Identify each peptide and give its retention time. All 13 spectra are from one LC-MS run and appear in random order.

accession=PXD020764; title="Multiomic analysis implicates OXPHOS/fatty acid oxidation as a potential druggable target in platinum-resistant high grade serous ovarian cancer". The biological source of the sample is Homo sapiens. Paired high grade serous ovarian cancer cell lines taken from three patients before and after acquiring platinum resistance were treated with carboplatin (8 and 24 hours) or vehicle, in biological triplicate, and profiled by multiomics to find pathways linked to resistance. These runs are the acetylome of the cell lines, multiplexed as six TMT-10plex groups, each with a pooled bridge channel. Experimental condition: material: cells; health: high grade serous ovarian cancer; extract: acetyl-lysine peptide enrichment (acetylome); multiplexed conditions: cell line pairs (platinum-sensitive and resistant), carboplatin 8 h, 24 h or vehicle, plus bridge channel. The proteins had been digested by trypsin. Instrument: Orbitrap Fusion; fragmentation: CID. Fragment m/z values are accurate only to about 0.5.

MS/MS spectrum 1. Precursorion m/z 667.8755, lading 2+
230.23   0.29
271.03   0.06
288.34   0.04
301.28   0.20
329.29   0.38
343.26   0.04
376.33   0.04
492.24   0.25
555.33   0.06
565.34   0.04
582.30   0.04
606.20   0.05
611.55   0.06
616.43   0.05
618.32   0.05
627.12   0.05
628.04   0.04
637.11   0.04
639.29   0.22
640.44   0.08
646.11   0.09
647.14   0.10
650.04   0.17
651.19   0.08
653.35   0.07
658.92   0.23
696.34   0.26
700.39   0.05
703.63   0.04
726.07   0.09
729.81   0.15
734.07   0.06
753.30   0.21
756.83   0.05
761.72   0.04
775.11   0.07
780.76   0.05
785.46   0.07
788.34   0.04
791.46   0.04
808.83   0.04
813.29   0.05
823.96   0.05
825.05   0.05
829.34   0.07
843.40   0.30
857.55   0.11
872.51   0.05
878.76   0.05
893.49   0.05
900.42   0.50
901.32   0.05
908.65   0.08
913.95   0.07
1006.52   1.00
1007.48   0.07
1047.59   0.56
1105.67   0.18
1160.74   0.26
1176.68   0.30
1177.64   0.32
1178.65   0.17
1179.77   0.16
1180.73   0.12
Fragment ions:
y2-NH3	271.03
a1	301.28
b1	329.29
b2	492.24
y4-NH3	565.34
y4	582.30
b3 or y5	639.29
precursor-H2O++	658.92
y6 or b4	696.34
b5	753.30
y7	843.40
a6	872.51
b6	900.42
b6 isotope	901.32
y8	1006.52
y8 isotope	1007.48
b7	1047.59
Peptide matches:
1) [TMT6plex]-VYFGGFFIR, probability 0.99
Retention time: 115.5 min

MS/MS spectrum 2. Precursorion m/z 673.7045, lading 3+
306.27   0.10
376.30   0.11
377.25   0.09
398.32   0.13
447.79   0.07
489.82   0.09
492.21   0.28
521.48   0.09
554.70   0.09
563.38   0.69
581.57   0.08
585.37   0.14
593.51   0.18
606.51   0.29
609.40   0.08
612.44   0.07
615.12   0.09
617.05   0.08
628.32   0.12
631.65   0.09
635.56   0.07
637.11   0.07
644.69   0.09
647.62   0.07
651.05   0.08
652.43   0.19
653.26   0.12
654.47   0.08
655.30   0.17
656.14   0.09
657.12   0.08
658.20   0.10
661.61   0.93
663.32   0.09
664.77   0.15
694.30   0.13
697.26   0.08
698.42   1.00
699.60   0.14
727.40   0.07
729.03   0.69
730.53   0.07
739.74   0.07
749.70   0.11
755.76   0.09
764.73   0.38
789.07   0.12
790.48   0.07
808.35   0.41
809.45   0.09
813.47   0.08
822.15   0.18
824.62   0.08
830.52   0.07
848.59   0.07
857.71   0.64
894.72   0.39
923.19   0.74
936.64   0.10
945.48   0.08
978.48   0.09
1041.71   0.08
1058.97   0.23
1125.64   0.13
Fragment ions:
y2	306.27
y3	377.25
b6++	447.79
y8++	489.82
y4	492.21
b7++	521.48
y9++ or y5	563.38
b3	585.37
b8++	606.51
y11-H2O++	652.43
y11++	661.61
b9++	663.32
y6	694.30
b4	698.42
b4 isotope	699.60
b10++	729.03
b11++	764.73
y7	808.35
y7 isotope	809.45
b12++ or y14-H2O++	822.15
b13-H2O++	848.59
b13++	857.71
b6	894.72
b14++	923.19
y8	978.48
b7	1041.71
y9	1125.64
Peptide matches:
1) [TMT6plex]-EILIPVFK[Acetyl]NMADAMR, probability 0.99
Retention time: 167.3 min

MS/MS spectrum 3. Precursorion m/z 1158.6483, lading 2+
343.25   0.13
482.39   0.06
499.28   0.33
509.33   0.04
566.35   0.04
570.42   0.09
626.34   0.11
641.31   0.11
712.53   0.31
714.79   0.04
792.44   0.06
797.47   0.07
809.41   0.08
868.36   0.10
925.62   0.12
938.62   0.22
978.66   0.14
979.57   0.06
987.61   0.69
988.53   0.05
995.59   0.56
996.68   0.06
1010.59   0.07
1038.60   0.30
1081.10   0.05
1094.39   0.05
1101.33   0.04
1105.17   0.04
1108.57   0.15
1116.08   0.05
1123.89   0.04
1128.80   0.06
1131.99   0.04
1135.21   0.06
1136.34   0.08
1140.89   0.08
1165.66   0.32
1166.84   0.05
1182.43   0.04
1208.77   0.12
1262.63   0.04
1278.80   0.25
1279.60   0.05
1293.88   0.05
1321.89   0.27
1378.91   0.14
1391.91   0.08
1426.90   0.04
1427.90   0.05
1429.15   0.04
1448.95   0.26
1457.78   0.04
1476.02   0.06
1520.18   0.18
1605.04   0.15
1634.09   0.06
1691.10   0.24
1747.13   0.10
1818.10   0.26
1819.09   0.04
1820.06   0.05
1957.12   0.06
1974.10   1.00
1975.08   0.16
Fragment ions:
b1	343.25
y4-NH3	482.39
y4	499.28
y5	570.42
b4	626.34
y6	641.31
y7	712.53
b6	797.47
b8	925.62
y9	938.62
y10-NH3 or y21-H2O++	978.66
y21++	987.61
y10	995.59
y10 isotope	996.68
a9	1010.59
b9	1038.60
y11	1108.57
a10	1123.89
y12	1165.66
y12 isotope	1166.84
b11	1208.77
y13	1278.80
y13 isotope	1279.60
a12	1293.88
b12	1321.89
b13	1378.91
y14	1391.91
y15	1448.95
b14-H2O	1457.78
b14	1476.02
b15	1605.04
y17	1634.09
y18	1691.10
b17	1747.13
b18	1818.10
b18 isotope	1819.09
y21-NH3	1957.12
y21	1974.10
y21 isotope	1975.08
Peptide matches:
1) [TMT6plex]-LPGEGNAGLLGLGPEAAAPGK[Acetyl]R, probability 0.99
Retention time: 98.5 min

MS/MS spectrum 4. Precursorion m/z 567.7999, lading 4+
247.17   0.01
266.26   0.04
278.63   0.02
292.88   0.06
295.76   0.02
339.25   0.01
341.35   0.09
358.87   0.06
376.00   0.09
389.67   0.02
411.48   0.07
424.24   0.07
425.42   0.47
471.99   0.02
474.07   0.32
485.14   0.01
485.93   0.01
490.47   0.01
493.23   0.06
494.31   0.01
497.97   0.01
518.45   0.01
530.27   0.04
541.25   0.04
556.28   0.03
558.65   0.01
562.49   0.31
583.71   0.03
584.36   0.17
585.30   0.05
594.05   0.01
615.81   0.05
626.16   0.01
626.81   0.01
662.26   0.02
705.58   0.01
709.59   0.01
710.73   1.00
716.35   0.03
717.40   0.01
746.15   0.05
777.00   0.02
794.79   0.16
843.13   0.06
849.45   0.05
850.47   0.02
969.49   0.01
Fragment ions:
b3++	292.88
b4++	341.35
y4++	358.87
y1	376.00
b5++	389.67
b2	424.24
b6++	425.42
y10+++ or b7++	474.07
y7++	541.25
a3	556.28
y13+++	562.49
b3	584.36
b3 isotope	585.30
y14+++	615.81
y10++	710.73
y4	716.35
y4 isotope	717.40
y11++	746.15
y12++	794.79
y13++	843.13
b6	849.45
b6 isotope	850.47
Peptide matches:
1) [TMT6plex]-GHC[Carbamidomethyl]PPAPAK[Acetyl]PMHPENK[TMT6plex], probability 0.99
Retention time: 27.5 min

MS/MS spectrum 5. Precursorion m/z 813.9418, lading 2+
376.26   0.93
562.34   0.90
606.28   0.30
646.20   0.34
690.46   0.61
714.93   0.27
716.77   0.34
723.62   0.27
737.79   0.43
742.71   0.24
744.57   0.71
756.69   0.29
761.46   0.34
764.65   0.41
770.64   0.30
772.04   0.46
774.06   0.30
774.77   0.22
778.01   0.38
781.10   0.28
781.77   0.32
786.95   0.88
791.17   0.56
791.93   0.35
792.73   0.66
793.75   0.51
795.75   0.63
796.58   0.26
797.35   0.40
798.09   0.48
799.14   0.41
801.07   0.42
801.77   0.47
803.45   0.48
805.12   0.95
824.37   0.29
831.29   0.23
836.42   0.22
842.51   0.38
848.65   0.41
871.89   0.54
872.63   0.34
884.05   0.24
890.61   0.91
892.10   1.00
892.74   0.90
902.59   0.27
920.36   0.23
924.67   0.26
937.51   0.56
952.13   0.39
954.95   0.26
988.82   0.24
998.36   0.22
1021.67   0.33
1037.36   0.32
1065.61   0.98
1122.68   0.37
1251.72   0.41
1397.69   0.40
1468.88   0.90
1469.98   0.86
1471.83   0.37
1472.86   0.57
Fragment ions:
y1	376.26
y2	562.34
b4	606.28
y3	690.46
y4	803.45
precursor-H2O++	805.12
b6	824.37
y5	890.61
b7	937.51
y6	1021.67
b8	1065.61
y7	1122.68
b9	1251.72
Peptide matches:
1) [TMT6plex]-GSMTMSIQWK[TMT6plex], probability 0.99
Retention time: 85.0 min

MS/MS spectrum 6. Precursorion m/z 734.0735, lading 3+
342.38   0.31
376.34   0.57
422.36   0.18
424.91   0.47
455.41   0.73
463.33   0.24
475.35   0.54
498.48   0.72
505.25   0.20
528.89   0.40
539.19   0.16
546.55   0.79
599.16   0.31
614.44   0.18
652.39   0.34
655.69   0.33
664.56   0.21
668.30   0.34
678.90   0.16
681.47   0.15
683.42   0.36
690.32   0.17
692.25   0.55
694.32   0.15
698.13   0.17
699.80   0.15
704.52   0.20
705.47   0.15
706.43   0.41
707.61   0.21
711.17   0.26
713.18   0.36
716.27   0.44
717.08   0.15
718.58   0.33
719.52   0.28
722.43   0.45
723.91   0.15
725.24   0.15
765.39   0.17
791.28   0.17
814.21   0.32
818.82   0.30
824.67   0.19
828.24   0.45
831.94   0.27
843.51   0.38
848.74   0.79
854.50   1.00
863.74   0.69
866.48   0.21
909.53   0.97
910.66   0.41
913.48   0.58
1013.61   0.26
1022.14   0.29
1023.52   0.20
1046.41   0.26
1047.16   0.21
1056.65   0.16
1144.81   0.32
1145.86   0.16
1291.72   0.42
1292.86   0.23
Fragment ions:
y4++	342.38
y1	376.34
y6++	455.41
y2	475.35
b7-H2O++	498.48
b3	505.25
y7++	528.89
y3	546.55
b4	652.39
y9++	668.30
y4	683.42
y10++	718.58
b5	765.39
b12++	828.24
y12++	848.74
b13++	863.74
b6	866.48
y6	909.53
y6 isotope	910.66
b7	1013.61
y7	1056.65
b9	1291.72
b9 isotope	1292.86
Peptide matches:
1) [TMT6plex]-GFAFITFMFPEHAVK[TMT6plex], probability 0.99
Retention time: 157.9 min

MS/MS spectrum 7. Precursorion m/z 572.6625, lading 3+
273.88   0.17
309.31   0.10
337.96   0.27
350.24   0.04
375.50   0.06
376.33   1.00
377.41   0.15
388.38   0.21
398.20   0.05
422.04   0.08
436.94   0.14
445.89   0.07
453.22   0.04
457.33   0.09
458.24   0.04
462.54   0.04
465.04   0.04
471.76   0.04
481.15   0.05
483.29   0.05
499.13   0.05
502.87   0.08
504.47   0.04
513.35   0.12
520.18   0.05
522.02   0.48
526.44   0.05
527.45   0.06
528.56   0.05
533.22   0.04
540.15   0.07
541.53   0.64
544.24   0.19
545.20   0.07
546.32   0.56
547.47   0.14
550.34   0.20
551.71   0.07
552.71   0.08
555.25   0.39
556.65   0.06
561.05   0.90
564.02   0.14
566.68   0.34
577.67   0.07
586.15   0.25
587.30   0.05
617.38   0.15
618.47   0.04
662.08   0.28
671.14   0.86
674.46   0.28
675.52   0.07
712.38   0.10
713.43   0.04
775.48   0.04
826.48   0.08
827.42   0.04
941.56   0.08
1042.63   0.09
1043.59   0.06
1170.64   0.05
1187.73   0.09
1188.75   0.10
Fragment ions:
y2++	273.88
y3++	309.31
y4++	337.96
y1	376.33
y1 isotope	377.41
y5++	388.38
y6-H2O++	436.94
y6++	445.89
b3	457.33
y7++	502.87
b9++	522.02
b10-H2O++	541.53
b4	544.24
b4 isotope	545.20
y2	546.32
y2 isotope	547.47
b10++	550.34
precursor-H2O+++	566.68
y3	617.38
y3 isotope	618.47
b12-H2O++	662.08
b12++	671.14
y4	674.46
y4 isotope	675.52
b6	712.38
b6 isotope	713.43
y5	775.48
b7	826.48
b7 isotope	827.42
b8	941.56
b9	1042.63
b9 isotope	1043.59
b11	1170.64
Peptide matches:
1) [TMT6plex]-GGLSPANDTGAK[Acetyl]K[TMT6plex], probability 0.99
Retention time: 38.2 min

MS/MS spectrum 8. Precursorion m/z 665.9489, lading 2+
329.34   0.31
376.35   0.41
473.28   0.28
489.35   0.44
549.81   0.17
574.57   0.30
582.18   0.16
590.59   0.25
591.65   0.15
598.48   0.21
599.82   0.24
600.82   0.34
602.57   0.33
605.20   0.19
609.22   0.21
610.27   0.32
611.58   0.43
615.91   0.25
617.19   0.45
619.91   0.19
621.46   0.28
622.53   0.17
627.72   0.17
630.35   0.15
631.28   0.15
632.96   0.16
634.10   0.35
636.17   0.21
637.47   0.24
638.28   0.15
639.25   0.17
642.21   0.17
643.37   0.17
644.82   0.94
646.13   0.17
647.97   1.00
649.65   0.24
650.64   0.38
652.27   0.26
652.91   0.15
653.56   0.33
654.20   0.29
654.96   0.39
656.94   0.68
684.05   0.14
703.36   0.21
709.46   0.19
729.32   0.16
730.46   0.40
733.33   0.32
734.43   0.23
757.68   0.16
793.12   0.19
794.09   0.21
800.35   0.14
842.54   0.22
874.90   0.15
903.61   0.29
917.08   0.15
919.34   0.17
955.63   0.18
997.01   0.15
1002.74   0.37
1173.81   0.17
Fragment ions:
b1	329.34
y1	376.35
y2	489.35
b3	598.48
y3	602.57
precursor-H2O++	656.94
b4	729.32
y4	733.33
b5	842.54
y5	903.61
b6	955.63
y6	1002.74
Peptide matches:
1) [TMT6plex]-VVK[Acetyl]MILK[TMT6plex], probability 0.99
Retention time: 97.2 min

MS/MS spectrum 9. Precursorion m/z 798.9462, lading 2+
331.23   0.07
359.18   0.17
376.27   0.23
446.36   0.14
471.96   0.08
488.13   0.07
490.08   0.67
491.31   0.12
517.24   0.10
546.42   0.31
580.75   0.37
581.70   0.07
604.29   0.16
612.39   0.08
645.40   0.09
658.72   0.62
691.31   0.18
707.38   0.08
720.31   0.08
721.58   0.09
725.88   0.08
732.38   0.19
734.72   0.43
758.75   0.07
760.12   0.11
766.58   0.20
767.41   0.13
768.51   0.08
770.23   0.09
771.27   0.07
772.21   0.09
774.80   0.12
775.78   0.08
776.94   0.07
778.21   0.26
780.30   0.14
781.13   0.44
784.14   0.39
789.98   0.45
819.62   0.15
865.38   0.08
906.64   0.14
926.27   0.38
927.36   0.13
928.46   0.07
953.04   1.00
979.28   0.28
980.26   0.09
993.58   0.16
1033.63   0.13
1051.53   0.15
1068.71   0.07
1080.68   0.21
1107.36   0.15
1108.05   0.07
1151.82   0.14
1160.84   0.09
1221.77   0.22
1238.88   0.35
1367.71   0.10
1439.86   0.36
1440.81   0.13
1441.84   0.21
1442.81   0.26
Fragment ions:
a1	331.23
b1	359.18
y1	376.27
b2	446.36
b3	517.24
y2	546.42
b4	604.29
y3	645.40
b5	691.31
y4	732.38
precursor-H2O++	789.98
y5	819.62
b7	865.38
y6	906.64
y7	993.58
b9	1051.53
y8	1080.68
y10	1238.88
Peptide matches:
1) [TMT6plex]-ESASSSSSVK[Acetyl]K[TMT6plex], probability 0.99
Retention time: 19.1 min

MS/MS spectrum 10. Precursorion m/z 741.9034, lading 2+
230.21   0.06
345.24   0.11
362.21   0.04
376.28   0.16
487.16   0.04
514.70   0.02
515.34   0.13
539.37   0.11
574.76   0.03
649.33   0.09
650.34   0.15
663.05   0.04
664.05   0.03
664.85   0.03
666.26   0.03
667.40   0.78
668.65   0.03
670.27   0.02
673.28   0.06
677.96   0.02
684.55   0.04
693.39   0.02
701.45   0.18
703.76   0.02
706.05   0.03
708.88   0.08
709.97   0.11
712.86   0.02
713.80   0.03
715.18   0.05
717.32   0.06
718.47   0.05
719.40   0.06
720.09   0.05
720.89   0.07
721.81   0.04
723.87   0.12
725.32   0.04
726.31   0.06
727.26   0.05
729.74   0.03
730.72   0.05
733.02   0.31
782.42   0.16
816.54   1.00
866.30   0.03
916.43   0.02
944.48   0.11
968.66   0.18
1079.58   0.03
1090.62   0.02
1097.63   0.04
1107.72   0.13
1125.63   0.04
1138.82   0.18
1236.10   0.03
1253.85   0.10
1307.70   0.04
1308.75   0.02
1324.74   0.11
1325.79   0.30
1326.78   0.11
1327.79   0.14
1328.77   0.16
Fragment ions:
b1	345.24
y1	376.28
b2	515.34
y2	539.37
y3-H2O	649.33
y3-NH3	650.34
y3	667.40
b3	701.45
precursor-H2O++	733.02
y4	782.42
b4	816.54
b5	944.48
y5	968.66
a6	1079.58
b6-NH3	1090.62
b6	1107.72
y6	1138.82
Peptide matches:
1) [TMT6plex]-DK[Acetyl]WDQYK[TMT6plex], probability 0.99
Retention time: 53.0 min

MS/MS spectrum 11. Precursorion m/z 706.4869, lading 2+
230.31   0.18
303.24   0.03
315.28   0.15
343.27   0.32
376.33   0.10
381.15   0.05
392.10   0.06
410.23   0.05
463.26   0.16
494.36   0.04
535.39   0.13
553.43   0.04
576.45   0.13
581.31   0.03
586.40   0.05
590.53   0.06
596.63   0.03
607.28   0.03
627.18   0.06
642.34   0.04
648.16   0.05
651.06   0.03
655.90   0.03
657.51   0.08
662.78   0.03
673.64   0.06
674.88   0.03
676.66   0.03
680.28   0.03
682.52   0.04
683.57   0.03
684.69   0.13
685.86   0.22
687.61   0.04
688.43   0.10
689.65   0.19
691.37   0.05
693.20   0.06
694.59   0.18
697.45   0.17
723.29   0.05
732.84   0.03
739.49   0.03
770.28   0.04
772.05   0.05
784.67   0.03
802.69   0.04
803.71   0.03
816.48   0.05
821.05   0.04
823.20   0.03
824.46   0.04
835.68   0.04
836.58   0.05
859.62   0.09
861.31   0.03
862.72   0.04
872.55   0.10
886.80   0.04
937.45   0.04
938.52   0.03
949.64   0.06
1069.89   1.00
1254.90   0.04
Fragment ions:
a1	315.28
b1	343.27
y1	376.33
y2	463.26
b3-H2O or y7++	535.39
b3	553.43
y3	576.45
y4	689.65
precursor-H2O++	697.45
b5	836.58
y5	859.62
b6	949.64
y7	1069.89
Peptide matches:
1) [TMT6plex]-IPIK[Acetyl]LISK[TMT6plex], probability 0.99
Retention time: 107.1 min

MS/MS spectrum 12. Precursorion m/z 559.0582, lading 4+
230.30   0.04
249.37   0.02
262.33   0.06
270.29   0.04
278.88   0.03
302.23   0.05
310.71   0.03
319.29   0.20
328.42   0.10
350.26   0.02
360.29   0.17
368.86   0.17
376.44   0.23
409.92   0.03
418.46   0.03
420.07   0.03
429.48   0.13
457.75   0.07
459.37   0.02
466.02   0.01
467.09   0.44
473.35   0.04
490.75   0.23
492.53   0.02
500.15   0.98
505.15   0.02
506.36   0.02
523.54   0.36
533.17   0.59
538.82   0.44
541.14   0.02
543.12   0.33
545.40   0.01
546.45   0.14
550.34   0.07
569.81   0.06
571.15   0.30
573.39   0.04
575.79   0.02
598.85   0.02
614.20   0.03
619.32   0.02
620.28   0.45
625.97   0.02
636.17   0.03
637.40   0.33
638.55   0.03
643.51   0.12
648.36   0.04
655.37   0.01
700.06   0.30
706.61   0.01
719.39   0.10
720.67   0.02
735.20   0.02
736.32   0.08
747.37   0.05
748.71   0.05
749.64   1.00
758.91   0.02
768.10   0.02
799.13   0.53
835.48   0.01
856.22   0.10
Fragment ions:
y3++	319.29
y4++	368.86
y1	376.44
b7+++	429.48
b8+++	467.09
b9+++	500.15
y2	523.54
b10+++	533.17
b11+++	571.15
b12+++	620.28
y3	637.40
y3 isotope	638.55
b7++	643.51
b8++	700.06
y4-NH3	719.39
b9++	749.64
b10++	799.13
b11++	856.22
Peptide matches:
1) [TMT6plex]-YREWHHFLVVNM[Oxidation]K[TMT6plex], probability 0.99
Retention time: 59.1 min

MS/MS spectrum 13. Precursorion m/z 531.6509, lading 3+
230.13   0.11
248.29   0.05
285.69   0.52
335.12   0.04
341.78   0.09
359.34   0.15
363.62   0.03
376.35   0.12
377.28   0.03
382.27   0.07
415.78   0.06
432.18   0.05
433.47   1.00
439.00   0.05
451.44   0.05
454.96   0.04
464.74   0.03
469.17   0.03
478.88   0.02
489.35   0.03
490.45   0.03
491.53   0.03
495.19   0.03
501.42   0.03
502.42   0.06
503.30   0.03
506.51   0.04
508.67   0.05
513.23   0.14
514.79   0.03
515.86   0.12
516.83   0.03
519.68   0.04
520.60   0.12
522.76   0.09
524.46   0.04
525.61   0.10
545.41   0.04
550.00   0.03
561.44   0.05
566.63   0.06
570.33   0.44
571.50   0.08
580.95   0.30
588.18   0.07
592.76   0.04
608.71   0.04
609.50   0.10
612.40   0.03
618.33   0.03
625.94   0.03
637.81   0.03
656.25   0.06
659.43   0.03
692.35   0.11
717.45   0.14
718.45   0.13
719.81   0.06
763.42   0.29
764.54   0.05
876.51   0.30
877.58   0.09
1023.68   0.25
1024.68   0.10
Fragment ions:
y3++	285.69
y4++ or y1-NH3	359.34
y1	376.35
b5++	382.27
y5++	415.78
y2	433.47
y6++	451.44
b2	490.45
precursor-H2O+++	525.61
b3	561.44
y3	570.33
y3 isotope	571.50
b8++	580.95
b9++	609.50
b4	692.35
y4	717.45
b5	763.42
b5 isotope	764.54
b6	876.51
b6 isotope	877.58
b7	1023.68
b7 isotope	1024.68
Peptide matches:
1) [TMT6plex]-FIAMALFHGK[TMT6plex], probability 0.99
Retention time: 108.7 min